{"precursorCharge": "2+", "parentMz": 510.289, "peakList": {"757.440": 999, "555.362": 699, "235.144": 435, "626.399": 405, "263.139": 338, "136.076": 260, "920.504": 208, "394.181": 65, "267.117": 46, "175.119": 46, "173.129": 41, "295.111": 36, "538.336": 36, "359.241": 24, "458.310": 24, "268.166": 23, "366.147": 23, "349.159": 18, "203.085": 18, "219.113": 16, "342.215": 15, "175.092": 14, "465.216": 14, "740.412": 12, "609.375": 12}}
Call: VYMAPVALR - secure, 99%
Modified residues: none
Chemical formula: C47H78N12O11S
Bond coverage: 7 of 8
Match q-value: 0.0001
From protein: Mitochondrial import inner membrane translocase subunit TIM44 (LOC113495777, A0A7E5VQA4)
Position in protein: 190-198
Taxon: Trichoplusia ni
Matched peaks: 175.119 [y(1)] | 359.241 [y(3)] | 458.310 [y(4)] | 555.362 [y(5)] | 626.399 [y(6)] | 757.440 [y(7)] | 920.504 [y(8)] | 263.139 [b(2)] | 394.181 [b(3)] | 465.216 [b(4)] | 342.215 [y(3)-NH3] | 538.336 [y(5)-NH3] | 609.375 [y(6)-NH3] | 740.412 [y(7)-NH3] | 235.144 [a(2)] | 175.092 [internal MA-CO] | 203.085 [internal MA] | 267.117 [internal YM-CO] | 268.166 [internal APV] | 295.111 [internal YM] | 366.147 [internal YMA] | 136.076 [immonium Y]

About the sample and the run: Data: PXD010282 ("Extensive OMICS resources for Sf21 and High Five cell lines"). The study's record names Spodoptera frugiperda and Trichoplusia ni. Sample details: strain: High Five; material: cells; extract: tryptic peptides, high pH reversed-phase prefractionated; method: MaxQuant Andromeda peak list, HCD FTMS. Protease for the digest: trypsin. Charge deconvolution was applied to those fragments whose charge was readable.